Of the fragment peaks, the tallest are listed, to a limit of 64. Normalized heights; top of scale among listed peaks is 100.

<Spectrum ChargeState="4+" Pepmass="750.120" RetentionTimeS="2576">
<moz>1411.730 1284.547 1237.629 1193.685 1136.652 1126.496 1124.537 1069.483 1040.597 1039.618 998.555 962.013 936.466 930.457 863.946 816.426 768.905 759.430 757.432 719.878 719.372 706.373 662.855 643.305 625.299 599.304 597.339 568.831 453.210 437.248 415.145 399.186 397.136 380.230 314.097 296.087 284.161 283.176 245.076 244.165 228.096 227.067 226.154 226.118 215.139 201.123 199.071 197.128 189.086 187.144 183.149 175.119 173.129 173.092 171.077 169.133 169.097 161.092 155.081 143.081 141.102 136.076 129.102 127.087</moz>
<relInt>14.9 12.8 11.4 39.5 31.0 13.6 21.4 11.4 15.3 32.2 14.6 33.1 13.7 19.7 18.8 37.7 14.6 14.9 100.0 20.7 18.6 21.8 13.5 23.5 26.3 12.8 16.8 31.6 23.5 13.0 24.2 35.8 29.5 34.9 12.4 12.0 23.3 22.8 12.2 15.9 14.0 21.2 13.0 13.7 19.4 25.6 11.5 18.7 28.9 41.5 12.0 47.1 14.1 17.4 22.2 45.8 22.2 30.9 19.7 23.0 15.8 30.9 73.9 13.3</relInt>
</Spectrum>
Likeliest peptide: EDSTPAGSGTATPVSDISMGPPGKPASAQKR
Conf.: high, 90%
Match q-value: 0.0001
Precursor neutral mass: 2996.451 Da
Order not fixed by the main ion series: E1-D2, S3-T12, P13-V14, S15-I17, P21-K24, P25-K30
Peak identities: 175.12 y1; 226.12 int. PAG; 227.07 b2-18; 245.08 b2; 283.18 int. PGK; 284.16 int. PVS; 314.10 b3-18; 380.23 int. PPGK; 399.19 int. PVSD; 415.15 b4-18; 568.83 y11^2; 597.34 y12^2; 599.30 int. PVSDIS; 662.86 y13^2; 706.37 y14^2; 757.43 y7; 863.95 y17^2; 962.01 y19^2; 1136.65 y11; 1193.69 y12; 1411.73 y14

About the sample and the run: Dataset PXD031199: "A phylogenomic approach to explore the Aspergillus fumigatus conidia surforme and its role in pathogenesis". Conditions of this sample: material: conidial surface peptides (trypsin shaving); medium: potato dextrose agar. Proteolysis was carried out with trypsin. Data were collected on Q Exactive HF.